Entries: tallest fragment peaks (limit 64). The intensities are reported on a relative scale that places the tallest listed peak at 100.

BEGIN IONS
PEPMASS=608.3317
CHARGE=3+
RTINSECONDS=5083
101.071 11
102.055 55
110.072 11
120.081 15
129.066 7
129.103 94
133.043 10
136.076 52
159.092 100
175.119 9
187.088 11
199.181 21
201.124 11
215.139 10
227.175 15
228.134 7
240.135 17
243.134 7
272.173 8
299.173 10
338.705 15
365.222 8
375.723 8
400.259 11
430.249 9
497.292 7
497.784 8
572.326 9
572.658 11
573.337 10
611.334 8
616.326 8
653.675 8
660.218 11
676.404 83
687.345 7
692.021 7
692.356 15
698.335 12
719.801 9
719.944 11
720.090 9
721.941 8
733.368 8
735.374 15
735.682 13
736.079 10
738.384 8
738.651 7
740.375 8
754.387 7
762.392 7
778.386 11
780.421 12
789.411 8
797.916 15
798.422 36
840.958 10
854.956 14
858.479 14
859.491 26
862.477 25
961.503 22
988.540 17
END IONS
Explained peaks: 365.222 -> y3 +FAK, 676.404 -> y6 +PTL, 338.705 -> y6 2+, 862.477 -> y7 +W, 400.259 -> b4, 798.422 -> b8, 961.503 -> b9 +Y, 129.103 -> y1-H2O, 201.124 -> y2-NH3, 780.421 -> b8-H2O, 120.081 -> imm. F, 136.076 -> imm. Y, 159.092 -> imm. W
Possible peptides:
1. TAKVPVDSYWPTLFAK 90%
Modifications: none | Molecular formula: C88H131N19O23 | Calculated mass: 1821.9665 Da | Precursor mass error: +3.7 ppm | Backbone bonds with an ion: 5 of 15 | Order taken from the database: T1-V4, P5-S8, P11-L13, F14-K16

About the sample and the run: Recorded for this sample: material: tempeh; extract: SDS lysate, S-Trap tryptic peptides. The peptides come from proteins digested with trypsin. Instrument: Orbitrap Exploris 480, HCD.